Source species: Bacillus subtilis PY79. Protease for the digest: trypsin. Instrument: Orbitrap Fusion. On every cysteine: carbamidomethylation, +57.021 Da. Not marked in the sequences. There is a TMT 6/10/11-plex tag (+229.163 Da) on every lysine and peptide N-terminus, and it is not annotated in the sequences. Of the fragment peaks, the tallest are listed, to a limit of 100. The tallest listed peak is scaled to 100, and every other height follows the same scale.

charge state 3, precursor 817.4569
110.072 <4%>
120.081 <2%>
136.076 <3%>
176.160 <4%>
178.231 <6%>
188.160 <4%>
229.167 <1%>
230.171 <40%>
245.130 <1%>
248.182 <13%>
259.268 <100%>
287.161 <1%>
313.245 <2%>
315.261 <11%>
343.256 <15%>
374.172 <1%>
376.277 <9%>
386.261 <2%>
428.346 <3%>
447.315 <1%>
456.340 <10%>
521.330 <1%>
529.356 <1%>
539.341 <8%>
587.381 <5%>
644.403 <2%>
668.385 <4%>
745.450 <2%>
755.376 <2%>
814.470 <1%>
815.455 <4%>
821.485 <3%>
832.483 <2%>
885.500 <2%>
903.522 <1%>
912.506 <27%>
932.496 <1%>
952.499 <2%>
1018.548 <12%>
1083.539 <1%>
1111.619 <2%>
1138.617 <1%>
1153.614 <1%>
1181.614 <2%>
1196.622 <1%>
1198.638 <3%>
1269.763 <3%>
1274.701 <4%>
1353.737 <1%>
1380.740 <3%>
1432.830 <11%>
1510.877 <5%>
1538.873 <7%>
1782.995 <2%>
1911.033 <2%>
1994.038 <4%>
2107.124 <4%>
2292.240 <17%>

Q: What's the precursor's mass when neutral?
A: The neutral mass is 2449.349 Da, from (m/z − 1.00728) × 3.

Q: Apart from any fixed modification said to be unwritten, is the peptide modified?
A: None to report.

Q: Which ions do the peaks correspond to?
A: 376.277 y1+, 539.341 y2+, 668.385 y3+, 815.455 y4+, 912.506 y5+, 1269.763 y6+, 1432.830 y7+, 932.496 y12++, 343.256 b1+, 456.340 b2+, 587.381 b3+, 644.403 b4+, 745.450 b5+, 832.483 b6+, 903.522 b7+, 1018.548 b8+, 1181.614 b9+, 1538.873 b10+, 1782.995 b12+, 521.330 y2-H2O+, 814.470 b6-H2O+, 315.261 a1+, 428.346 a2+, 1153.614 a9+, 1510.877 a10+, 374.172 int. PFE, 120.081 imm. F, 136.076 imm. Y, 230.171 whole tag

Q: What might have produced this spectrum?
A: LIMGTSADYKPFEYK (99%)

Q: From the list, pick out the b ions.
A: b1, b2, b3, b4, b5, b6, b7, b8, b9, b10 and b12.

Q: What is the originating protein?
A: Arginine-binding extracellular protein ArtP (artP, P54535), residues 34 to 48.